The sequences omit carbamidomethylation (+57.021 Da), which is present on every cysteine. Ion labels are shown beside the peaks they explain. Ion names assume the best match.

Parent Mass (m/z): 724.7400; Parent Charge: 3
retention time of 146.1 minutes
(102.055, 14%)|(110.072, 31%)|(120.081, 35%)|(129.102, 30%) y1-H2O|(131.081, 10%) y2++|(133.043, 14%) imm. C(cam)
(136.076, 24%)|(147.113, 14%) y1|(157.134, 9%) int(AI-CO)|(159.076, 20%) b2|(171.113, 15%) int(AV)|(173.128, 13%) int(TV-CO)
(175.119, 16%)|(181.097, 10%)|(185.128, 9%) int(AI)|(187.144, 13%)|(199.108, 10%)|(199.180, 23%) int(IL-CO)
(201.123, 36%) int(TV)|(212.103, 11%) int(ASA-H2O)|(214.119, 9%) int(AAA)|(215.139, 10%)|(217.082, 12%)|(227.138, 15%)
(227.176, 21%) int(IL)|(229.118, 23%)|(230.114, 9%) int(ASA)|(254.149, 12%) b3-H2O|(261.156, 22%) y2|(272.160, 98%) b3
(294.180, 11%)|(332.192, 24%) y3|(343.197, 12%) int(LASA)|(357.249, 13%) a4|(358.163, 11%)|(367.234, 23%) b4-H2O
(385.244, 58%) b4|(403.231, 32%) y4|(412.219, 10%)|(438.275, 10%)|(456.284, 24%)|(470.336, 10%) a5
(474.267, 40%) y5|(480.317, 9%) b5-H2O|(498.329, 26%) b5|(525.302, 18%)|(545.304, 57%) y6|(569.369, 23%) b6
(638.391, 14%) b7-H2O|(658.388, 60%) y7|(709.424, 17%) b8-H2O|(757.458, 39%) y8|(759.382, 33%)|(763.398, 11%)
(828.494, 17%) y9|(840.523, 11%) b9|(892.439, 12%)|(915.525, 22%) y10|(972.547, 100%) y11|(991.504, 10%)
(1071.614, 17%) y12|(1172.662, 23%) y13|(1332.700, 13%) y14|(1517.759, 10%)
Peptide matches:
- SAILLASALCTVGSAVLAAAANK (confidence 0.99)
PTMs: only the fixed ones; Theoretical neutral mass: 2171.1984 Da; Error: -0.1 ppm; Backbone bonds with an ion: 19 of 22; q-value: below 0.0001; Stretches of unproven order: S1-A2, S7-L9

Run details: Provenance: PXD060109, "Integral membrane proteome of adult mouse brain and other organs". Material from Mus musculus was analysed. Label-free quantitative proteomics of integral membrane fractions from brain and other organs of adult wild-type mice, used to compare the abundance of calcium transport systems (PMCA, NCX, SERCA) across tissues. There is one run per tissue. Conditions of this sample: genotype: wild type; material: forebrain; extract: integral membrane fraction (carbonate-extracted); time: adult. The digestion used trypsin.